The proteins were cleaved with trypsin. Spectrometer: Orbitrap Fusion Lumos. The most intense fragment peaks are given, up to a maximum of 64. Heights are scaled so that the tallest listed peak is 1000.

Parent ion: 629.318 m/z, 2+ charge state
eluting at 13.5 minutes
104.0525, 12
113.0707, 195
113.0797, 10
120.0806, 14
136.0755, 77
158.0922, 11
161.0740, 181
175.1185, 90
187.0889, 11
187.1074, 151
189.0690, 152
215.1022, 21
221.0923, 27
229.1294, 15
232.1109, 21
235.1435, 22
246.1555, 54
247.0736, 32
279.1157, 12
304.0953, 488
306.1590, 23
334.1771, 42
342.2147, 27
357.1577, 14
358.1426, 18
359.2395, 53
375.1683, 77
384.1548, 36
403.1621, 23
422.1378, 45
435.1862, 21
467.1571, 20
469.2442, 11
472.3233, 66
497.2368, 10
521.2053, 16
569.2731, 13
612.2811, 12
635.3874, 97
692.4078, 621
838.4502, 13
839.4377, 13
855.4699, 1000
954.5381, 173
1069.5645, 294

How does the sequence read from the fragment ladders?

In neutral form, the 2+ precursor at m/z 629.318 has a mass of 1256.621 Da.

For the y series, read from the C-terminus and start from water plus a proton (19.018):
y1 175.1185: +156.1007 = R
y2 246.1555: +71.0370 = A
y3 359.2395: +113.0840 = L/I
y4 472.3233: +113.0838 = L/I
y5 635.3874: +163.0641 = Y
y6 692.4078: +57.0204 = G
y7 855.4699: +163.0621 = Y
y8 954.5381: +99.0682 = V
y9 1069.5645: +115.0264 = D
MH+ minus the last y ion: 188.06 = a gap, perhaps G + M, or S + T

b series from the N-terminal end, starting value H+ (1.007):
b2 189.0690: +188.0617 = a gap, perhaps G + M, or S + T
b3 304.0953: +115.0263 = D
b4 403.1621: +99.0668 = V

Putting the steps together: (188.0617 Da)DVYGYLLAR. This is not a full sequence. L stands for leucine or isoleucine, which have the same mass.

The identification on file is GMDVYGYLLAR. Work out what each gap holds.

- GM: calculated 188.062, observed 188.0617
Total: 1256.622 Da calculated, 1256.621 Da from the precursor.

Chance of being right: 99%
Ions assigned: 104.0525 is M immonium, 136.0755 is Y immonium, 158.0922 is y1-NH3, 161.0740 is a2, 175.1185 is y1, 187.1074 is internal-DV-CO, 189.0690 is b2, 215.1022 is internal-DV, 221.0923 is internal-YG, 229.1294 is y2-NH3, 246.1555 is y2, 247.0736 is internal-MD, 304.0953 is b3, 334.1771 is internal-GYL, 342.2147 is y3-NH3, 359.2395 is y3, 375.1683 is a4, 384.1548 is internal-YGY, 403.1621 is b4, 435.1862 is internal-DVYG, 472.3233 is y4, 497.2368 is internal-YGYL, 635.3874 is y5, 692.4078 is y6, 838.4502 is y7-NH3, 855.4699 is y7, 954.5381 is y8, 1069.5645 is y9